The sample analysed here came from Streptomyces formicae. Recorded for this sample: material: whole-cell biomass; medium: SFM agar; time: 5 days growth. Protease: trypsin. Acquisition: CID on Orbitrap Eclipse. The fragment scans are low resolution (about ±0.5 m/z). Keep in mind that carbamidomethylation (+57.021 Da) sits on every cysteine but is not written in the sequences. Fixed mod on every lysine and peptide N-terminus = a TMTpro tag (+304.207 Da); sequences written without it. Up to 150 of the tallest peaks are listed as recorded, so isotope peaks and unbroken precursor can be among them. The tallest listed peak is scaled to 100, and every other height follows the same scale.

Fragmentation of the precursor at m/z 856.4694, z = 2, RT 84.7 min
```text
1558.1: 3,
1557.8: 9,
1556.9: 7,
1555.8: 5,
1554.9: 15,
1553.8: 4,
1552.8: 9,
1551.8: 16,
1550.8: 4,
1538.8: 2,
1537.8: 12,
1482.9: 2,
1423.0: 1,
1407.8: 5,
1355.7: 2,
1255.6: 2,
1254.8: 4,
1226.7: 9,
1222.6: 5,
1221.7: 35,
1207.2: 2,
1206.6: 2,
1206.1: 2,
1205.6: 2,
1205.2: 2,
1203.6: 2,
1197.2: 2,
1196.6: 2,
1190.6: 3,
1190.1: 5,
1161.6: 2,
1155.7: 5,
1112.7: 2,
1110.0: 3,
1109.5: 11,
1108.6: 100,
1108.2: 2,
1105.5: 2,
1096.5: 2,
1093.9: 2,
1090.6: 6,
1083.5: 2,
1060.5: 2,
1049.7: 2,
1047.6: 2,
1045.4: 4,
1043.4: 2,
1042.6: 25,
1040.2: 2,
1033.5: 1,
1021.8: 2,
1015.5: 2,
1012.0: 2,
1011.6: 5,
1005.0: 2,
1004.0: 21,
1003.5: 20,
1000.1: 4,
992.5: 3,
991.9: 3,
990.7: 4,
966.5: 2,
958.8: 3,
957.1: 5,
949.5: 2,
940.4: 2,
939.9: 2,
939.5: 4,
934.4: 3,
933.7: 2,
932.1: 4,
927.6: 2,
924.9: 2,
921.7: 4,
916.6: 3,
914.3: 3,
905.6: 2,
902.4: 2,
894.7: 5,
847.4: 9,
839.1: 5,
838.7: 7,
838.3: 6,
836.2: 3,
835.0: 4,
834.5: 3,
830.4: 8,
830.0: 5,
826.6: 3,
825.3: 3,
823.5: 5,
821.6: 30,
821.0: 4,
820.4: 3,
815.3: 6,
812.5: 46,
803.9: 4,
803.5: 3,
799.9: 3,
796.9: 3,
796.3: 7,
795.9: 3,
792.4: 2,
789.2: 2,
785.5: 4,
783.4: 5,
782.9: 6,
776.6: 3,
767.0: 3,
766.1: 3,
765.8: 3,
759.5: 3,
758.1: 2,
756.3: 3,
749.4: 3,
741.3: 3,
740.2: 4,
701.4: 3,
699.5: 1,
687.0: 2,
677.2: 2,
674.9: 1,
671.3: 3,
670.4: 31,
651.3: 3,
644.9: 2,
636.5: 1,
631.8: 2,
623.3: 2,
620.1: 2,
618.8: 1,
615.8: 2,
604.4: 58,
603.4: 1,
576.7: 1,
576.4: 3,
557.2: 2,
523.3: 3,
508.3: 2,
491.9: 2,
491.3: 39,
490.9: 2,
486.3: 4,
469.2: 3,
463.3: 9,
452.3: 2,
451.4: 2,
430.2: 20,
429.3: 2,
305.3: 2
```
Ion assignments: 486.3: y4 | 670.4: y6 +LA | 785.5: y7 +D | 1011.6: y9 +PE | 1108.6: y10 +P | 1221.7: y11 +L | 491.3: b1 +W | 604.4: b2 +L | 701.4: b3 +P | 1042.6: b6 +PED | 1155.7: b7 +L | 1226.7: b8 +A | 1537.8: b11 +PVD | 469.2: y4-17 | 1090.6: y10-18 | 463.3: a1 | 576.4: a2 | 847.4: precursor-18^2 | 671.3: y6 iso1 | 1043.4: b6 iso1 | 1109.5: y10 iso1 | 1222.6: y11 iso1 | 1538.8: b11 iso1
Possible peptides:
#1 WLPPEDLAPVDR	confident, 99%
Modifications: only the fixed ones
Formula: C73[13C]7H123N17[15N]2O22
Theoretical neutral mass: 1710.9266 Da
Mass error: -1.4 ppm
Bond coverage: 8 of 11
Protein match: Uroporphyrinogen-III synthase / response regulator (KY5_3114c, A0A291Q926)
Protein's organism: Streptomyces formicae
Observed mass: 1710.924 Da